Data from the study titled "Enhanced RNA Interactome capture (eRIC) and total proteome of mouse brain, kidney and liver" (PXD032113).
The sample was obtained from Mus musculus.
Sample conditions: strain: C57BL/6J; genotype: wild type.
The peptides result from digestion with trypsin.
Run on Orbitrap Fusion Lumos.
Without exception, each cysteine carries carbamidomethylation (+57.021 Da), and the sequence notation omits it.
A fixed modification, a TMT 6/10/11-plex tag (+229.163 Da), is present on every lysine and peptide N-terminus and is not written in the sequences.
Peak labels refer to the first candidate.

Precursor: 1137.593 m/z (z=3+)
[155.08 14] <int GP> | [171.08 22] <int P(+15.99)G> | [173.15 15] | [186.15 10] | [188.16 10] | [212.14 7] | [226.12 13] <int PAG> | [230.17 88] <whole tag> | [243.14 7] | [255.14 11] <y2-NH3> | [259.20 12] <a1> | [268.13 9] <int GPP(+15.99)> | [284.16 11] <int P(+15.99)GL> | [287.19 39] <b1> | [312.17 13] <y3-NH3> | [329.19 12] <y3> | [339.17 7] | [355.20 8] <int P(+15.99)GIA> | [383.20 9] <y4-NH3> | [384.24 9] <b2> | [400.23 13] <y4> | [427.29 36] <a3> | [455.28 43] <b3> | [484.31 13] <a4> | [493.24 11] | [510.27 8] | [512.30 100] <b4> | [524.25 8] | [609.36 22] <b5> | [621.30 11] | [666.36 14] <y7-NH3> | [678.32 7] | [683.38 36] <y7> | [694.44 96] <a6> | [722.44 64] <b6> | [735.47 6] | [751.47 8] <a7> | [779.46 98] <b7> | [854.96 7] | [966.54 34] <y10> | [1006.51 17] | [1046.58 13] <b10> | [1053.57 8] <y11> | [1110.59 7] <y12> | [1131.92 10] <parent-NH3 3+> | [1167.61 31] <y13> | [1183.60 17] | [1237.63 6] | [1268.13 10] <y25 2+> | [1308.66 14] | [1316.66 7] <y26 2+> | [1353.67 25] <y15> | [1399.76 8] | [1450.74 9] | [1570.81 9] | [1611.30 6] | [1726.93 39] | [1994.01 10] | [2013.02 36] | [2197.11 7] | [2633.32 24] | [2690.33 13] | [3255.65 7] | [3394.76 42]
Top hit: GPAGPIGPP(+15.99)GP(+15.99)AGQP(+15.99)GDKGEGGSP(+15.99)GLP(+15.99)GIAGPR
Estimated confidence: tentative
Observed mass: 3409.757 Da